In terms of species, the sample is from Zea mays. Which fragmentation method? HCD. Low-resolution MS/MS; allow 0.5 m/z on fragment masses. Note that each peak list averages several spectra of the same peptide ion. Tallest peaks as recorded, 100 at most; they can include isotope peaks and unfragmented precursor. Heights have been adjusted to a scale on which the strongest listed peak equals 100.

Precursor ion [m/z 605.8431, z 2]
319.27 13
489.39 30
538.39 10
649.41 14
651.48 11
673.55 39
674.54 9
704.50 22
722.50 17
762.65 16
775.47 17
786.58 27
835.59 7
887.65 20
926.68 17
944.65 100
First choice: EHGTLLAIGTAK
How sure: secure
Alternatives: none
Modified residues: none
Molecular formula: C53H91N15O17
Monoisotopic mass: 1209.6717 Da
Explained intensity: 87%
Fragment assignments: 319.27 y3; 489.39 y5; 538.39 b5; 651.48 b6; 673.55 y7; 674.54 y7 13C; 704.50 b7-H2O; 722.50 b7; 786.58 y8; 835.59 b8; 887.65 y9; 926.68 y10-H2O; 944.65 y10